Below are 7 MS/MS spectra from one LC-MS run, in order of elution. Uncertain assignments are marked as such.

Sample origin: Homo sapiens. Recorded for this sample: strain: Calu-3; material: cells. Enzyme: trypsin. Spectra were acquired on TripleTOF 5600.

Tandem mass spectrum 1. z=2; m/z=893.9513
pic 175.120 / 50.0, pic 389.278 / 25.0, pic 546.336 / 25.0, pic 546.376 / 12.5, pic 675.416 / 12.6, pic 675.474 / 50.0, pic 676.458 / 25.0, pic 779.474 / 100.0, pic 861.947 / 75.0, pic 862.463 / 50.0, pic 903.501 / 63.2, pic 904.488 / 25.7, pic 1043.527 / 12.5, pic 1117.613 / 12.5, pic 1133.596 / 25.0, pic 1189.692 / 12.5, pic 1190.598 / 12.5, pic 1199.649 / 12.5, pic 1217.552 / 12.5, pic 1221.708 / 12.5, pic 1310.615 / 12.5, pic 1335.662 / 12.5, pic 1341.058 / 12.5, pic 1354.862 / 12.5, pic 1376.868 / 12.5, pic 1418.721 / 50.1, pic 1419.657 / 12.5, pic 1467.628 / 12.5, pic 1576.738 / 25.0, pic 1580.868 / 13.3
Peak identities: -
Top hit: not identified

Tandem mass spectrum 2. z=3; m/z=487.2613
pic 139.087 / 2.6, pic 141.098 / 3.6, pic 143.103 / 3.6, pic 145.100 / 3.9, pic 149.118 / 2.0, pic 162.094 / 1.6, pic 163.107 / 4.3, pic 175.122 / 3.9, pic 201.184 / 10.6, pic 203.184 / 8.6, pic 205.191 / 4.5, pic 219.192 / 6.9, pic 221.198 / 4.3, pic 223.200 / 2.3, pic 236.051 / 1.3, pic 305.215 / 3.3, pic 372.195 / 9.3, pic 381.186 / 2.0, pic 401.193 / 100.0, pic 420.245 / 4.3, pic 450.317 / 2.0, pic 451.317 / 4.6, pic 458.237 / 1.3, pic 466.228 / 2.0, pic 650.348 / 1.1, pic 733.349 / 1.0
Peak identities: -
Top hit: unassigned

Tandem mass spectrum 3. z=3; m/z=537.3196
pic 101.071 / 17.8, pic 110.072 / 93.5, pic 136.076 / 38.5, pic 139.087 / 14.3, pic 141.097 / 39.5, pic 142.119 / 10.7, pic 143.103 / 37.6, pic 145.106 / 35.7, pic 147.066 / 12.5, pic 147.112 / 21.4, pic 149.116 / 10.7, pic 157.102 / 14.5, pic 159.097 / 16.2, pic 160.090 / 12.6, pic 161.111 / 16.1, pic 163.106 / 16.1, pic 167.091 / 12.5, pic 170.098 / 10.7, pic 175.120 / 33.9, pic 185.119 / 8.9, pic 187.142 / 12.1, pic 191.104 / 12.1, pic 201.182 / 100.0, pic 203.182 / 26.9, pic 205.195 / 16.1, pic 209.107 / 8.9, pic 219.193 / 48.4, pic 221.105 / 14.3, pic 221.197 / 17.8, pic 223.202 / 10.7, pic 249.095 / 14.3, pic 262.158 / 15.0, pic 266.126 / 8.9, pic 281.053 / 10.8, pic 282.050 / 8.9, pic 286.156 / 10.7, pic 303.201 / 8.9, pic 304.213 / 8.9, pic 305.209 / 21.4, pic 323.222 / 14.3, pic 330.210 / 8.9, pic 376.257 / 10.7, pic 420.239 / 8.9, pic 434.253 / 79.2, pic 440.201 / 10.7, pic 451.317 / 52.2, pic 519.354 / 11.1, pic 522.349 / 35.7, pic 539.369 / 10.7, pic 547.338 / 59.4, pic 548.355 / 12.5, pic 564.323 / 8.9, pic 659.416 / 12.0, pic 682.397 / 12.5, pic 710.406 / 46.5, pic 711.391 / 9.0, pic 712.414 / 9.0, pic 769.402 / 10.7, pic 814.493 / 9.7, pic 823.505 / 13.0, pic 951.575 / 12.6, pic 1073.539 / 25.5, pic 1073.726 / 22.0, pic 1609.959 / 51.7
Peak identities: 101.07 -> Imm-Q, 110.07 -> Imm-H, 136.08 -> Imm-Y, 305.21 -> cleaved tag, 330.21 -> y3^2, 434.25 -> b1, 451.32 -> y1, 519.35 -> a2, 522.35 -> y2, 547.34 -> b2, 659.42 -> y3, 682.40 -> a3, 710.41 -> b3, 1609.96 -> precursor
Top hit: (+304.21)-ELYIQHAK(+304.21)
Chance of being right: 70%
Lower-ranked matches: none of these (30%)

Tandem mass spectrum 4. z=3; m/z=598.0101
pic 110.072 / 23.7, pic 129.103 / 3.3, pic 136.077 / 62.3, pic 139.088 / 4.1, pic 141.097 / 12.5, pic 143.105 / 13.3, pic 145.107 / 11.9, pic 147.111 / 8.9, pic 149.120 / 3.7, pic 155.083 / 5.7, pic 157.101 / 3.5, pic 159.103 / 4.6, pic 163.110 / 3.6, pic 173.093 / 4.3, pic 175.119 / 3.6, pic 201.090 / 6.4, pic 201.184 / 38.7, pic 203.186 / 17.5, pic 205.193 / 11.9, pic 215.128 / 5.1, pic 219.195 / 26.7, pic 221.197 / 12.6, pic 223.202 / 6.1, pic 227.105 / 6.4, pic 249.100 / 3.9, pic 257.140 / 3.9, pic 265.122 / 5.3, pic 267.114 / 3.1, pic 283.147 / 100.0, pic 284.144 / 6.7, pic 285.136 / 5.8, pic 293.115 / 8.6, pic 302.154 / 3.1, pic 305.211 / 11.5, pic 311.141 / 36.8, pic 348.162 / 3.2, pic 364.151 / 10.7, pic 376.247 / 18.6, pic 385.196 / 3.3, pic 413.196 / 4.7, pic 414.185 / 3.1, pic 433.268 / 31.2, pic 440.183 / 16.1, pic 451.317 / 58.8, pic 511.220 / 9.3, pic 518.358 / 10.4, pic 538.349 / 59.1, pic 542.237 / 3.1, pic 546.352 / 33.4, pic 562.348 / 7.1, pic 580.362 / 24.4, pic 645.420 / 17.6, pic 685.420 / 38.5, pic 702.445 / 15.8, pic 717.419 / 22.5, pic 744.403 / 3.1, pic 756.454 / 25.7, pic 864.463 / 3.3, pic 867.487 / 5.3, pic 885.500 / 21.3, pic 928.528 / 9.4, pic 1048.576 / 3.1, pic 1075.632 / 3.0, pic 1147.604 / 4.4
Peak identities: 110.07 -> Imm-H, 305.21 -> cleaved tag, 376.25 -> b1, 433.27 -> b2, 451.32 -> y1, 518.36 -> a3, 546.35 -> b3, 562.35 -> y2-H2O, 580.36 -> y2, 645.42 -> b4, 702.45 -> b5, 717.42 -> y3, 928.53 -> b7, 1147.60 -> y7
Top hit: (+304.21)-AGLVGPEFHEK(+304.21)
Chance of being right: 99%
Calculated monoisotopic mass: 1791.0140 Da | Explained intensity: 30% | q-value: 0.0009

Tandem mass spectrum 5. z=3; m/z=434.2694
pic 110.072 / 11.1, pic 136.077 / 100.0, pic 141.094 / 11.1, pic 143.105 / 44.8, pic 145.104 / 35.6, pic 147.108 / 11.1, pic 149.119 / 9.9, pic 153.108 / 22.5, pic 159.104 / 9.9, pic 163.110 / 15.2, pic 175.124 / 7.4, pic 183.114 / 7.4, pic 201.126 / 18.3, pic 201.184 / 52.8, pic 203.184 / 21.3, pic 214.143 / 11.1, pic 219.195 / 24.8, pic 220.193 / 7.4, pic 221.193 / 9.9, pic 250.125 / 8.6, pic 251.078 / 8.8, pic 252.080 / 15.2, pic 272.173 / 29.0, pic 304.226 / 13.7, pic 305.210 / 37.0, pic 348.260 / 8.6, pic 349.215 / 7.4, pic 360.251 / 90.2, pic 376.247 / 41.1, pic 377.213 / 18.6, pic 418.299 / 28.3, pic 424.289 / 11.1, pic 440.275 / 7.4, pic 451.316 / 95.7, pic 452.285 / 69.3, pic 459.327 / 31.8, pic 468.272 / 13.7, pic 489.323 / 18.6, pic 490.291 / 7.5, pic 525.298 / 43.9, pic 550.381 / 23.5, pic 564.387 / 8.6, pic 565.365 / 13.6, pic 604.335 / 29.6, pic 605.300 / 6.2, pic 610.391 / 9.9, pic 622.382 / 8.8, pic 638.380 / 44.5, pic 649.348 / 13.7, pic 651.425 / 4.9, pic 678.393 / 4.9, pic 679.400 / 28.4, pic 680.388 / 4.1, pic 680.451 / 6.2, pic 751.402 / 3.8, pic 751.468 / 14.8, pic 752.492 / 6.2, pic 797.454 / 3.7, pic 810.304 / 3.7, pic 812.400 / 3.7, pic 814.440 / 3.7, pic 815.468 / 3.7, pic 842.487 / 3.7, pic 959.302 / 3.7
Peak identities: -
Top hit: unassigned

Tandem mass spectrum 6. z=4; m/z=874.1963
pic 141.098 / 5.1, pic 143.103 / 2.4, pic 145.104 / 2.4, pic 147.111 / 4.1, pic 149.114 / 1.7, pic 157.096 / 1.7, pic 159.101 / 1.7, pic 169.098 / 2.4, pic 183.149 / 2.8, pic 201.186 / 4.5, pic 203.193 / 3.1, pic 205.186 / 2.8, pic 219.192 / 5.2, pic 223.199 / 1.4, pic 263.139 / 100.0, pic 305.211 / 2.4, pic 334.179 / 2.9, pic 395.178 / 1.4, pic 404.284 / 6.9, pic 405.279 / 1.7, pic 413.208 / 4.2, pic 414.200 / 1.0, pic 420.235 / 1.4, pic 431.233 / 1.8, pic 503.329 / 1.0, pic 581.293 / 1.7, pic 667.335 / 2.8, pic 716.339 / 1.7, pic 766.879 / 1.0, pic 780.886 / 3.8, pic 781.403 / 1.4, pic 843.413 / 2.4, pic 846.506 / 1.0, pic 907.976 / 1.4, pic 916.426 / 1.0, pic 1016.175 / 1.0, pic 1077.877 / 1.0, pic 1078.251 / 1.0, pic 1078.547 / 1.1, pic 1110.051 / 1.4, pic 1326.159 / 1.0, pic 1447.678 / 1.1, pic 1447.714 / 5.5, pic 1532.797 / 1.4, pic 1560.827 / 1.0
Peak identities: 157.10 -> int. VG, 169.10 -> int. PA, 263.14 -> y2, 305.21 -> cleaved tag, 334.18 -> y3, 404.28 -> b1, 431.23 -> y4, 581.29 -> int. PLSDPA, 667.34 -> b10^2, 780.89 -> b12^2, 843.41 -> y8, 1077.88 -> b27^3, 1326.16 -> b21^2, 1447.71 -> b11
Top hit: (+304.21)-VVGDRENGSDNLPSSAGSGDK(+304.21)PLSDPAPF
Chance of being right: 90%
Calculated monoisotopic mass: 3492.7582 Da | Explained intensity: 68% | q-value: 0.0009

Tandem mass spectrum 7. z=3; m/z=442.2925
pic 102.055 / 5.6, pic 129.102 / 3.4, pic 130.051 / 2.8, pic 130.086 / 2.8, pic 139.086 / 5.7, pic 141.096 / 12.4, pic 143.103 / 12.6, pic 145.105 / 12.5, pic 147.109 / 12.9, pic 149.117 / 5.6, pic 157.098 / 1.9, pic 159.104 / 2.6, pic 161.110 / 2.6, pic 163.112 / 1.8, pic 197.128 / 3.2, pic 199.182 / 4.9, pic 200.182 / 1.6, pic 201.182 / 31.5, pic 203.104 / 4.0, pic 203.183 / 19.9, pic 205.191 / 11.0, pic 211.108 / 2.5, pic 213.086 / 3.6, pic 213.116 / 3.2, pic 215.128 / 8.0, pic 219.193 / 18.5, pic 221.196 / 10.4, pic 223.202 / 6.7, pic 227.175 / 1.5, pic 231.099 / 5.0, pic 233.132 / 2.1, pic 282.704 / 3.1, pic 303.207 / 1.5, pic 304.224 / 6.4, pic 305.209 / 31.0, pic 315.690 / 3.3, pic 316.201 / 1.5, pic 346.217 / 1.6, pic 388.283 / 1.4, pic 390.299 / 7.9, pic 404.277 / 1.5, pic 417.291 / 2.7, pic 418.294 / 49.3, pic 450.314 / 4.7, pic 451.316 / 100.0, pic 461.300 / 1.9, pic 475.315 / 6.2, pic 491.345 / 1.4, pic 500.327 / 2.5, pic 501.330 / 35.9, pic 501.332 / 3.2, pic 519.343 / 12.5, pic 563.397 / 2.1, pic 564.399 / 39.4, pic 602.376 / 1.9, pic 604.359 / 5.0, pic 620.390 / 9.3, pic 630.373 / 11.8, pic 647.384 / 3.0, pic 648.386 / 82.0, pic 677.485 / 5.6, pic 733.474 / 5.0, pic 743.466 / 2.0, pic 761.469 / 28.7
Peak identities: -
Top hit: not identified